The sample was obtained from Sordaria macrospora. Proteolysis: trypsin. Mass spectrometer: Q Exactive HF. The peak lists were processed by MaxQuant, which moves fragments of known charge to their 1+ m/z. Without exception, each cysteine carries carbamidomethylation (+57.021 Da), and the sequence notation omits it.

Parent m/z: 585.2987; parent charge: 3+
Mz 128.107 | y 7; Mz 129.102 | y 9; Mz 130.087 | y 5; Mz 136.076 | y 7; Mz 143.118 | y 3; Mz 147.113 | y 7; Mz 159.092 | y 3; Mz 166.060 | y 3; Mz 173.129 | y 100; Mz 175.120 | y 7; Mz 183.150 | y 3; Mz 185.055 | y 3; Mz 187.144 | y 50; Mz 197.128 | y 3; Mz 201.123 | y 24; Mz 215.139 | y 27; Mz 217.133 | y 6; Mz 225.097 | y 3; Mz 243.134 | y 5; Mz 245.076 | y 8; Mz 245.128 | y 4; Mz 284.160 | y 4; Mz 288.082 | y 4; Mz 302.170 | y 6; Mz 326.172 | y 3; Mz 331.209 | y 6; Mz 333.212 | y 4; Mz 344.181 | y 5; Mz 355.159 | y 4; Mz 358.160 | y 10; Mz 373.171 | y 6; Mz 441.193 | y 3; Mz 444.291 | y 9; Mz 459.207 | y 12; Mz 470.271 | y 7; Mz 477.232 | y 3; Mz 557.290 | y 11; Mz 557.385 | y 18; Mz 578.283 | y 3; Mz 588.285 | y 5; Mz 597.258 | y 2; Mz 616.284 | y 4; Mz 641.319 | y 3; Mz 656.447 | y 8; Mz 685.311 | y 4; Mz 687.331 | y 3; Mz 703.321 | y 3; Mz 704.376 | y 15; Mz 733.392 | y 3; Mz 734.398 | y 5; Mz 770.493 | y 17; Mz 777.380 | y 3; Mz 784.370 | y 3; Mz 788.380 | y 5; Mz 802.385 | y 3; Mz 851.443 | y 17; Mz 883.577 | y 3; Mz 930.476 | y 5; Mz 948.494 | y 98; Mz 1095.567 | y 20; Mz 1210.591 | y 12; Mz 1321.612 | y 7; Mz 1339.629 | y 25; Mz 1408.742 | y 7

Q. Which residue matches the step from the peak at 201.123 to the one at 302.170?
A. The distance between the peaks is 101.047, which fits the residue mass of threonine (T), 101.048.

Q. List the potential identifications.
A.
- TVTLEDFPFFSHSVK, secure

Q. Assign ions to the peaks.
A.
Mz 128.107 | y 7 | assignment none; Mz 129.102 | y 9 | assignment y(1)-H2O; Mz 130.087 | y 5 | assignment y(1)-NH3; Mz 136.076 | y 7 | assignment none; Mz 143.118 | y 3 | assignment none; Mz 147.113 | y 7 | assignment y(1); Mz 159.092 | y 3 | assignment none; Mz 166.060 | y 3 | assignment none; Mz 173.129 | y 100 | assignment a(2); Mz 175.120 | y 7 | assignment none; Mz 183.150 | y 3 | assignment none; Mz 185.055 | y 3 | assignment none; Mz 187.144 | y 50 | assignment int. TL-CO; Mz 197.128 | y 3 | assignment int. TL-H2O; Mz 201.123 | y 24 | assignment b(2); Mz 215.139 | y 27 | assignment int. TL; Mz 217.133 | y 6 | assignment int. FP-CO; Mz 225.097 | y 3 | assignment int. SH; Mz 243.134 | y 5 | assignment int. LE; Mz 245.076 | y 8 | assignment int. ED; Mz 245.128 | y 4 | assignment int. FP; Mz 284.160 | y 4 | assignment b(3)-H2O; Mz 288.082 | y 4 | assignment none; Mz 302.170 | y 6 | assignment b(3); Mz 326.172 | y 3 | assignment none; Mz 331.209 | y 6 | assignment none; Mz 333.212 | y 4 | assignment y(3); Mz 344.181 | y 5 | assignment y(6)-NH3++; Mz 355.159 | y 4 | assignment none; Mz 358.160 | y 10 | assignment int. LED; Mz 373.171 | y 6 | assignment none; Mz 441.193 | y 3 | assignment none; Mz 444.291 | y 9 | assignment none; Mz 459.207 | y 12 | assignment int. TLED; Mz 470.271 | y 7 | assignment y(4); Mz 477.232 | y 3 | assignment none; Mz 557.290 | y 11 | assignment none; Mz 557.385 | y 18 | assignment none; Mz 578.283 | y 3 | assignment none; Mz 588.285 | y 5 | assignment none; Mz 597.258 | y 2 | assignment none; Mz 616.284 | y 4 | assignment int. PFFSH; Mz 641.319 | y 3 | assignment b(6)-H2O; Mz 656.447 | y 8 | assignment none; Mz 685.311 | y 4 | assignment none; Mz 687.331 | y 3 | assignment none; Mz 703.321 | y 3 | assignment int. PFFSHS; Mz 704.376 | y 15 | assignment y(6); Mz 733.392 | y 3 | assignment none; Mz 734.398 | y 5 | assignment none; Mz 770.493 | y 17 | assignment none; Mz 777.380 | y 3 | assignment y(13)++; Mz 784.370 | y 3 | assignment none; Mz 788.380 | y 5 | assignment b(7)-H2O; Mz 802.385 | y 3 | assignment none; Mz 851.443 | y 17 | assignment y(7); Mz 883.577 | y 3 | assignment none; Mz 930.476 | y 5 | assignment y(8)-H2O; Mz 948.494 | y 98 | assignment y(8); Mz 1095.567 | y 20 | assignment y(9); Mz 1210.591 | y 12 | assignment y(10); Mz 1321.612 | y 7 | assignment y(11)-H2O; Mz 1339.629 | y 25 | assignment y(11); Mz 1408.742 | y 7 | assignment none